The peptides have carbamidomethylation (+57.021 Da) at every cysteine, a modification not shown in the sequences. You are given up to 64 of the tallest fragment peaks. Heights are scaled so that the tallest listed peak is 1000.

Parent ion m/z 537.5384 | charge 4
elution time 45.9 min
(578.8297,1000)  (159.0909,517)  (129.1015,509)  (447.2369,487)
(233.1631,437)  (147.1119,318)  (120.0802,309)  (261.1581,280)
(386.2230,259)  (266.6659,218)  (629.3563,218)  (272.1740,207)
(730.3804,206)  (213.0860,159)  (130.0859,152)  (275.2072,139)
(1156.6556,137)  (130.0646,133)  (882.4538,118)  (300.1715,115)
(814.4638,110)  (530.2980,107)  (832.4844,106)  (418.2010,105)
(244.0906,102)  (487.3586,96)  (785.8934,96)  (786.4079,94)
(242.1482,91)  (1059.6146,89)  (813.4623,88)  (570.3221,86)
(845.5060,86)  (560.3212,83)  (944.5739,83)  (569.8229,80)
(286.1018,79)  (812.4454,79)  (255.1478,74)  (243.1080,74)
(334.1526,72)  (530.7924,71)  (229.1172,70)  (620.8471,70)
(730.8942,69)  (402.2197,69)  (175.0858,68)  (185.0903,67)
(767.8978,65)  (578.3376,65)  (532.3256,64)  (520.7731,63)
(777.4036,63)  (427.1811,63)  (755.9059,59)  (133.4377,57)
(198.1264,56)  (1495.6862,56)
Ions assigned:
mz,ion
120.0802,imm(F)
129.1015,y1-H2O
130.0859,y1-NH3
147.1119,y1
159.0909,imm(W)
185.0903,PD-CO internal
213.0860,PD internal
229.1172,DL internal
233.1631,a2
242.1482,IQ internal
244.0906,QD internal
261.1581,b2
272.1740,WI-CO internal
275.2072,y2
300.1715,WI internal
334.1526,FW internal
386.2230,y10+++
427.1811,PDVD internal
447.2369,b3
487.3586,y4
530.2980,y9++
532.3256,a4
560.3212,b4
569.8229,y10-H2O++
570.3221,y10-NH3++
578.8297,y10++
620.8471,y11-NH3++
629.3563,y11++
730.3804,y13++
785.8934,y14-NH3++
845.5060,y7
944.5739,y8
1156.6556,y10
Rank 1: LFWIQDSTPDVDKDLVKK (near certain, 99%)
Modified residues: none | Chemical formula: C99H155N23O30 | Precursor error: -3.0 ppm | Stretches of unproven order: L1-F2, D6-S7, D12-D14, L15-V16

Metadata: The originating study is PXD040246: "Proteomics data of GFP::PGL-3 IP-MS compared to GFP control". Derived from Caenorhabditis elegans. Experimental condition: material: embryos; treatment: heat stress (26 °C); extract: GFP-Trap immunoprecipitation. The protein sample was treated with trypsin for digestion. The instrument was Orbitrap Exploris 480, and the fragmentation method was HCD.